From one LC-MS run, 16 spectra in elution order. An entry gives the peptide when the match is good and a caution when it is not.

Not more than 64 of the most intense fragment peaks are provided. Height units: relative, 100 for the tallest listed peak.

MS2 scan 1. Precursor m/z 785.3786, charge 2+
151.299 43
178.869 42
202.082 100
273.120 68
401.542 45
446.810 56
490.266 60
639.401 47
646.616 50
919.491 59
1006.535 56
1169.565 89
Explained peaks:
490.266: y4
919.491: y8
1006.535: y9 +S
1169.565: y10 +Y
202.082: b2 +SN
273.120: b3 +A
Rank 1: SNAQYSTTVQSQKQ
Confidence: very likely
Modifications: none | Chemical formula: C64H104N20O26 | Residues whose order the peaks leave open: S1-N2, T7-Q10, S11-Q14

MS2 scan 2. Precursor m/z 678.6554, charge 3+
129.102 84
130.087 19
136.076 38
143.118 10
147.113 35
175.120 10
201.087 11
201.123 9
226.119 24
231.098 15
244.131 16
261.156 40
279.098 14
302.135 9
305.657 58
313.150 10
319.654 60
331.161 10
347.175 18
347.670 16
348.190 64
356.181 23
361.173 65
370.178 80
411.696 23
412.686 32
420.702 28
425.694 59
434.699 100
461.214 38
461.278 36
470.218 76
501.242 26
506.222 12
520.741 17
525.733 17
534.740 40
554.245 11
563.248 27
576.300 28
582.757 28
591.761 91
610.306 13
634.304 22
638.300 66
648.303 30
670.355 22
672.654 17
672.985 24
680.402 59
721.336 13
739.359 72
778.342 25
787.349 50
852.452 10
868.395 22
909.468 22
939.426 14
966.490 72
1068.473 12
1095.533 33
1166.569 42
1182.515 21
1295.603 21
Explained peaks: nothing assigned
Rank 1: unidentified

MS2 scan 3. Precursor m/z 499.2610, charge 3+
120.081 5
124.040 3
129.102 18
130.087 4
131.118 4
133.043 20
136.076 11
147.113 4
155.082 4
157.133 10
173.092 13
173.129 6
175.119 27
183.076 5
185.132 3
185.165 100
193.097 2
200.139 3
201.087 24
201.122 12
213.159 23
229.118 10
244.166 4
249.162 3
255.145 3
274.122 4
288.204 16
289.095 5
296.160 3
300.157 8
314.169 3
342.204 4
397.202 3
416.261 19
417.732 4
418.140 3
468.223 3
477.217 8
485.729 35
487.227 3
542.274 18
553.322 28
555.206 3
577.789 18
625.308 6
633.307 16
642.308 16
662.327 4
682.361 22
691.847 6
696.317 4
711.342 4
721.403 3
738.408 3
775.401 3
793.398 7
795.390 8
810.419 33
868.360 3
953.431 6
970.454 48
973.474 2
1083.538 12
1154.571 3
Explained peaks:
175.119: y1 +R
288.204: y2 +I
416.261: y3 +Q
553.322: y4 +H
682.361: y5 +E
810.419: y6 +Q
970.454: y7 +C[Carbamidomethyl]
485.729: y7++
1083.538: y8 +L
542.274: y8++
1154.571: y9 +A
577.789: y9++
642.308: y10++ +E
691.847: y11++ +V
213.159: b2 +LV
342.204: b3 +E
793.398: y6-NH3
397.202: y6-NH3++
953.431: y7-NH3
477.217: y7-NH3++
633.307: y10-H2O++
185.165: a2
173.092: EA-CO internal
183.076: EA-H2O internal
201.087: EA internal
201.122: VE-CO internal
229.118: VE internal
274.122: LC[Carbamidomethyl] internal
289.095: C[Carbamidomethyl]Q internal
296.160: EAL-H2O internal
300.157: VEA internal
314.169: EAL internal
418.140: C[Carbamidomethyl]QE internal
133.043: imm C(cam)
Rank 1: LVEALC[Carbamidomethyl]QEHQIR
Confidence: near certain
Modifications: carbamidomethylation on C6 | Chemical formula: C63H106N20O20S | Residues whose order the peaks leave open: none

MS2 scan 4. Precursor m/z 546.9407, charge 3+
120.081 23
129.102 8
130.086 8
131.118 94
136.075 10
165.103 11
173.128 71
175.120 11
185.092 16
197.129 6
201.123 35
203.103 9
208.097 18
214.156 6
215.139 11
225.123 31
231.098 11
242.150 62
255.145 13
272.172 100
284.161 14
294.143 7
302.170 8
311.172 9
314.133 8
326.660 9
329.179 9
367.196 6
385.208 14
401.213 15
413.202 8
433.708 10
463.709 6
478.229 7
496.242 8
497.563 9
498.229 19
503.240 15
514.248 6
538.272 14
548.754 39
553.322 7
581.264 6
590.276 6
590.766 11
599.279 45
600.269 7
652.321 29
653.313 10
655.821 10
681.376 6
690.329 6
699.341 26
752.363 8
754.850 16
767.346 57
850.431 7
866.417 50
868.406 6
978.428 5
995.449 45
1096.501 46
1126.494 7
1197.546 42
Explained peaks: nothing assigned
Rank 1: no reliable match

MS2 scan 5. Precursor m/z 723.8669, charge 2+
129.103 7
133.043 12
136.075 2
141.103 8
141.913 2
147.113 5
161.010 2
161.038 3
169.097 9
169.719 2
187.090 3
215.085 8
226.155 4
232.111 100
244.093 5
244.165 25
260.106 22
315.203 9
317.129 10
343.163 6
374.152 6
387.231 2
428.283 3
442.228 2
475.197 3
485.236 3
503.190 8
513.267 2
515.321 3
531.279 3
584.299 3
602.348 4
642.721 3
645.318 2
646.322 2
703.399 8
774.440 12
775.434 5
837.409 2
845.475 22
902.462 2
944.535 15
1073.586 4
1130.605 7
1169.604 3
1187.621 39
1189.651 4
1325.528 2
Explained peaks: nothing assigned
Rank 1: none found

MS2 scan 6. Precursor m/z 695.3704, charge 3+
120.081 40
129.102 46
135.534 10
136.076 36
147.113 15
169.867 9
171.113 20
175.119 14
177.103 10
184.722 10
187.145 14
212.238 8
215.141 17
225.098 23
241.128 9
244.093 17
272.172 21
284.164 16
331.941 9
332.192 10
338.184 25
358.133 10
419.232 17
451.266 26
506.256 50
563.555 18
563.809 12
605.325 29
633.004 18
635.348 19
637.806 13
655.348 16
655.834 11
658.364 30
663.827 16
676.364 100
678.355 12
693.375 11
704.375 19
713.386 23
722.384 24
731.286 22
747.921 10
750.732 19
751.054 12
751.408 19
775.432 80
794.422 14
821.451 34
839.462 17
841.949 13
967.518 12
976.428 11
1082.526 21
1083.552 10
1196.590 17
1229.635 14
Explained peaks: nothing assigned
Rank 1: not identified

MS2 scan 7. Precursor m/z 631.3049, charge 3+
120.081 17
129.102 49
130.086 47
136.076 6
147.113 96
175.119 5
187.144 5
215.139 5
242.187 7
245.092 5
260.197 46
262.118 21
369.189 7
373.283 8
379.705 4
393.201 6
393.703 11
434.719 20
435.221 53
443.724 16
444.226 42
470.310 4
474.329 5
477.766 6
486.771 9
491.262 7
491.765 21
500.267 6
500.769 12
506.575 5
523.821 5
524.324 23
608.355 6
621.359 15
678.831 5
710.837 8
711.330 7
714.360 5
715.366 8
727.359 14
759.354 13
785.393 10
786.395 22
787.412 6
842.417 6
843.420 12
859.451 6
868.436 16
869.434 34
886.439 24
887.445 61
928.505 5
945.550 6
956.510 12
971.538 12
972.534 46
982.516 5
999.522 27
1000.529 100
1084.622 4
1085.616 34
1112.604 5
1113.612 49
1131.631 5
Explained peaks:
175.119: y1 +R
710.837: y12++
759.354: y13++ +P
506.575: y13+++
262.118: b2 +FN
843.420: y7-H2O
678.831: y12-CH4SO++
727.359: y13-CH4SO++
245.092: b2-NH3
120.081: imm F
Rank 1: FNLPPSVM[Oxidation]EHFETATR
Confidence: long shot

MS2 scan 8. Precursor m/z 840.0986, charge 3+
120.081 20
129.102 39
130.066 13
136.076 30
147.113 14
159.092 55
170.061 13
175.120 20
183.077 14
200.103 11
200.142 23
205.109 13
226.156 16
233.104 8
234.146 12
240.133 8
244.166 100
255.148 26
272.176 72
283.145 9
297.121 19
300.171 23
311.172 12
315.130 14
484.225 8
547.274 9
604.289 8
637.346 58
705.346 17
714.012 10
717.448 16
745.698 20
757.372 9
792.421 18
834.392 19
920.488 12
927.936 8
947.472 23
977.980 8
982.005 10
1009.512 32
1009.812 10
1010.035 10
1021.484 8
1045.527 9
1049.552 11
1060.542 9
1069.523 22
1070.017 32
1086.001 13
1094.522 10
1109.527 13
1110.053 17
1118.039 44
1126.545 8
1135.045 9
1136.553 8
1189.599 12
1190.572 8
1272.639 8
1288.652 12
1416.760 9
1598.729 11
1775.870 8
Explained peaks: nothing assigned
Rank 1: no peptide assigned

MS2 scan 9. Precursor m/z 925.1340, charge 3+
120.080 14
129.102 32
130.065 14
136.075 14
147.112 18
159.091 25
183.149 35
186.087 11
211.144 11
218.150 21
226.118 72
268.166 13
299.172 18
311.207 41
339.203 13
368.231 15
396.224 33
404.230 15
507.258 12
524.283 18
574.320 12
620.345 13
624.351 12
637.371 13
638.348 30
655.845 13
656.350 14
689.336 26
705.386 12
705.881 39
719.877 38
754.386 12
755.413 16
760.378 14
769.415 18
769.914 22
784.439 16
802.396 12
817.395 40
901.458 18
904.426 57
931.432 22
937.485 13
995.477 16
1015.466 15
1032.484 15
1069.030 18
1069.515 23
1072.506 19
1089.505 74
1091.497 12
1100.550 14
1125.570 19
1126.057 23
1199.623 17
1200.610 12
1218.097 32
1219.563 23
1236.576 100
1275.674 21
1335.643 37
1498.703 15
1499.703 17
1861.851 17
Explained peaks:
147.112: y1 +K
218.150: y2 +A
817.395: y7
904.426: y8 +S
186.087: b2 +GQ
299.172: b3 +I
129.102: y1-H2O
120.080: imm F
136.075: imm Y
Rank 1: GQIIEFASPTELLDNP[Oxidation]KSAFYSMAK
Confidence: long shot
Alternative assignments: GQIIEFASP[Oxidation]TELLDNPKSAFYSMAK, long shot

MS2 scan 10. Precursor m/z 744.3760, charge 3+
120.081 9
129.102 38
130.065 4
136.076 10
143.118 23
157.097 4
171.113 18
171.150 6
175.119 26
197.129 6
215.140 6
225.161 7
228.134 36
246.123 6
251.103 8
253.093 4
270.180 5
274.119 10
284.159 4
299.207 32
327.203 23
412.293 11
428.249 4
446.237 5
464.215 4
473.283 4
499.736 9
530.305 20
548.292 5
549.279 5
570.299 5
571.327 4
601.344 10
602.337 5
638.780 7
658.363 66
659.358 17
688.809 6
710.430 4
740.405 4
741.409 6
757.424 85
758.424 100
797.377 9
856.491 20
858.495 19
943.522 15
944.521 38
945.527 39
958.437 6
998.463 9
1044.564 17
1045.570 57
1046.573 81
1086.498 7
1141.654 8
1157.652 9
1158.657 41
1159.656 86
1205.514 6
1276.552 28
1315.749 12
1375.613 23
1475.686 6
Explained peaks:
175.119: y1 +R
473.283: y5
530.305: y6 +G
601.344: y7 +A
658.363: y8 +G
757.424: y9 +V
856.491: y10 +V
1141.654: y13 +DAV
571.327: y13++
740.405: y9-NH3
251.103: a2
228.134: VGA internal
270.180: AVV internal
327.203: VVGA internal
136.076: imm Y
741.409: y9-NH3 iso1
758.424: y9 iso1
Rank 1: DYPVVDHVYDAVVVGAGGAGLR selected as M+2
Confidence: very likely
Modifications: none | Chemical formula: C100H153N27O31 | Residues whose order the peaks leave open: D1-Y9, D10-V12, G18-L21

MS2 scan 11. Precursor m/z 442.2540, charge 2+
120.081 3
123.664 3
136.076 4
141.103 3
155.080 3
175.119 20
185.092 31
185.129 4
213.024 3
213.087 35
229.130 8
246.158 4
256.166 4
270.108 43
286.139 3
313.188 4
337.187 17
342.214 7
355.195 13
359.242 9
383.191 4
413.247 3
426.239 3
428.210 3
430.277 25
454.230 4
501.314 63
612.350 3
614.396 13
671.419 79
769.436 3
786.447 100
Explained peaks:
175.119: y1 +R
246.158: y2 +A
359.242: y3 +L
430.277: y4 +A
501.314: y5 +A
614.396: y6 +L
671.419: y7 +G
786.447: y8 +D
213.087: b2 +PD
270.108: b3 +G
383.191: b4 +L
454.230: b5 +A
229.130: y2-NH3
342.214: y3-NH3
413.247: y4-NH3
185.092: a2
355.195: a4
185.129: LA internal
256.166: LAA internal
286.139: DGL internal
313.188: GLAA internal
Rank 1: PDGLAALAR
Confidence: near certain
Modifications: none | Chemical formula: C38H66N12O12 | Residues whose order the peaks leave open: none

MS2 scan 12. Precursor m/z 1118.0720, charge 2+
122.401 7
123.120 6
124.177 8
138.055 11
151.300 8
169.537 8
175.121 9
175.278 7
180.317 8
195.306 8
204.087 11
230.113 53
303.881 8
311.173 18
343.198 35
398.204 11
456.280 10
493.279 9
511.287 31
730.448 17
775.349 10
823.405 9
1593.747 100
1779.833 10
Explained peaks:
730.448: y7
1593.747: y15
1779.833: y17 +SV
230.113: b2 +TQ
343.198: b3 +L
456.280: b4 +L
Rank 1: TQLLSVPDYGDNMAATQGLLK
Confidence: very likely
Modifications: none | Chemical formula: C97H159N25O33S | Residues whose order the peaks leave open: T1-Q2, S5-V6, P7-A14, A15-K21

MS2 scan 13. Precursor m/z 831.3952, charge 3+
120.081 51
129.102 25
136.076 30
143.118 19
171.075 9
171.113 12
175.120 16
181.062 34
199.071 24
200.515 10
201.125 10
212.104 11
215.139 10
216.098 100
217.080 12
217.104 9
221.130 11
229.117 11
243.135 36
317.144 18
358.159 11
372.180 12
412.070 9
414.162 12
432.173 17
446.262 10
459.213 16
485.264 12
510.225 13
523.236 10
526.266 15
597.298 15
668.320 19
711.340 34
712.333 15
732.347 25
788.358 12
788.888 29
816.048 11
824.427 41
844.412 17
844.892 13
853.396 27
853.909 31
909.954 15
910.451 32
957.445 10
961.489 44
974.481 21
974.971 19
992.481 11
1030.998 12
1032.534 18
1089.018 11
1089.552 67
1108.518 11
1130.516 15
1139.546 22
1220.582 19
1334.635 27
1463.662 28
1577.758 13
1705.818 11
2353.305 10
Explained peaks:
175.120: y1 +R
526.266: y4 +YTS
597.298: y5 +A
711.340: y6 +N
824.427: y7 +L
961.489: y8 +H
1032.534: y9 +A
1089.552: y10 +G
1220.582: y11 +M
1334.635: y12 +N
1463.662: y13 +E
732.347: y13++
1705.818: y15 +E[Methyl]V
853.396: y15++
909.954: y16++ +L
974.481: y17++ +E
1030.998: y18++ +L
216.098: b2 +SQ
317.144: b3 +T
432.173: b4 +D
844.412: y15-H2O++
844.892: y15-NH3++
1130.516: y20-NH3++
199.071: b2-NH3
414.162: b4-H2O
974.971: b18-H2O++
201.125: DL-CO internal
215.139: LE-CO internal
229.117: DL internal
243.135: LE internal
358.159: DLE internal
372.180: E[Methyl]VE internal
459.213: TDLE internal
485.264: ELE[Methyl]V internal
136.076: imm Y
217.104: b2 iso1
910.451: y16++ iso1
Rank 1: SQTDLELE[Methyl]VENMGAHLNAYTSR
Confidence: toss-up
Alternative assignments: SQTDLELEVE[Methyl]NMGAHLNAYTSR, long shot

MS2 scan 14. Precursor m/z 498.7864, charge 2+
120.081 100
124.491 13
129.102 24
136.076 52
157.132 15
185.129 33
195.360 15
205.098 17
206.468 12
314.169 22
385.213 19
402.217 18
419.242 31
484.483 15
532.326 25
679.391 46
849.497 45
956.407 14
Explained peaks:
419.242: y3 +PRF
532.326: y4 +L
679.391: y5 +F
849.497: y7 +GL
205.098: b2 +FG
402.217: y3-NH3
120.081: imm F
Rank 1: FGLFLPRF
Confidence: near certain
Modifications: none | Chemical formula: C52H73N11O9 | Residues whose order the peaks leave open: P6-F8

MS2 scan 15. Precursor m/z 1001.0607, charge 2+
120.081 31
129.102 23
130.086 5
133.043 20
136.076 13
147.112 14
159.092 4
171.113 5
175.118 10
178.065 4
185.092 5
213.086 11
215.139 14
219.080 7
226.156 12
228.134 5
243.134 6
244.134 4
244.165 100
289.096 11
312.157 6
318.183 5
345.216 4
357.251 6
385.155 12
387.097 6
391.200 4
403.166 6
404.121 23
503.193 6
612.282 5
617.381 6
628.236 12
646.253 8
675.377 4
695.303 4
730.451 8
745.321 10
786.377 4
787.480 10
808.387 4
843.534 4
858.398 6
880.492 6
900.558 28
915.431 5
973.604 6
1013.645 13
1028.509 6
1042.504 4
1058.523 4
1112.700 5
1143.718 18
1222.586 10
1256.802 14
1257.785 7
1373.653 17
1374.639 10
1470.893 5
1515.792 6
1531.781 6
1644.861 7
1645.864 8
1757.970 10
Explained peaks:
147.112: y1 +K
244.165: y2 +P
357.251: y3 +I
973.604: y8
243.134: b2 +EI
915.431: b8
1028.509: b9 +L
1531.781: b13
1644.861: b14 +L
1757.970: b15 +I
129.102: y1-H2O
130.086: y1-NH3
226.156: y2-H2O
215.139: a2
391.200: DKF internal
120.081: imm F
1645.864: b14 iso1
Rank 1: EICQDVLNLLDKFLIPK
Confidence: likely

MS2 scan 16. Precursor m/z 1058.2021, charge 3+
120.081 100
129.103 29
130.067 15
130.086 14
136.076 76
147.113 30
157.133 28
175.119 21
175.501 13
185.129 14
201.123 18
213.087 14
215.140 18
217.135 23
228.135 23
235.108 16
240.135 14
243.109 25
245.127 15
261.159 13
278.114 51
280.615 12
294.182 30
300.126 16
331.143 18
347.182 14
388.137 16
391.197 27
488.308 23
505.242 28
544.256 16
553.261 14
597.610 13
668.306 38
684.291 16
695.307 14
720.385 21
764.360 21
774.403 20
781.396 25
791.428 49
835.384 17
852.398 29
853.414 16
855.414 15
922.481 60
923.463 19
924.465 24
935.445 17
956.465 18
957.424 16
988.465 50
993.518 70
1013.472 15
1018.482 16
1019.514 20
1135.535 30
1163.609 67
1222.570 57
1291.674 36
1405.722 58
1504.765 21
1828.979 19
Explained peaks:
147.113: y1 +K
488.308: y4 +DII
720.385: y6 +TM
791.428: y7 +A
922.481: y8 +M
993.518: y9 +A
1163.609: y11 +GL
1291.674: y13 +GA
1405.722: y14 +N
1504.765: y15 +V
278.114: b2 +YN
391.197: b3 +L
505.242: b4 +N
668.306: b5 +Y
781.396: b6 +I
129.103: y1-H2O
130.086: y1-NH3
774.403: y7-NH3
764.360: b6-NH3
157.133: IA-CO internal
185.129: IA internal
201.123: SI internal
228.135: NL internal
243.109: NGA internal
331.143: IGC[Carbamidomethyl] internal
136.076: imm Y
Rank 1: YNLNYIALDGSIGC[Carbamidomethyl]LVNGAGLAMATMDIIK selected as M+1
Confidence: near certain
Modifications: carbamidomethylation on C14 | Chemical formula: C139H227N35O43S3 | Residues whose order the peaks leave open: Y1-N2, A7-L15, G18-A19, G20-L21, T25-M26, D27-I29

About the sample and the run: The digestion used trypsin. Acquired on Q Exactive HF.